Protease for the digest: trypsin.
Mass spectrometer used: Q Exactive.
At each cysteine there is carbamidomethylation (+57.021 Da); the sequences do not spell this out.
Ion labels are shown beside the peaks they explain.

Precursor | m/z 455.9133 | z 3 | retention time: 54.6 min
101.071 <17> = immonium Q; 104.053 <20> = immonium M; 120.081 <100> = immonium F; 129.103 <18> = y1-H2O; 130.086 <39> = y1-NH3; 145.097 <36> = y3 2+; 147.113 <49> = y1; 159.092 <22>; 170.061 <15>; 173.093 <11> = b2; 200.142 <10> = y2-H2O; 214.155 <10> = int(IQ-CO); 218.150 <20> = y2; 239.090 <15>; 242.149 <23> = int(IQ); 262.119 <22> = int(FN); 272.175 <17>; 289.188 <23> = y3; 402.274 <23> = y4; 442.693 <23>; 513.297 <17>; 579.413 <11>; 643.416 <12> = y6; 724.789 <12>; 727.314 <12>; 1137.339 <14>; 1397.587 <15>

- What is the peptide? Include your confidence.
  TAFNASMIQLAAK, 99%

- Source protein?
  PpiC domain-containing protein (HMPREF9195_01846, A0AA87TEE2, Treponema medium), residues 95 to 107.

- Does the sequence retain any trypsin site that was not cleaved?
  Zero missed sites.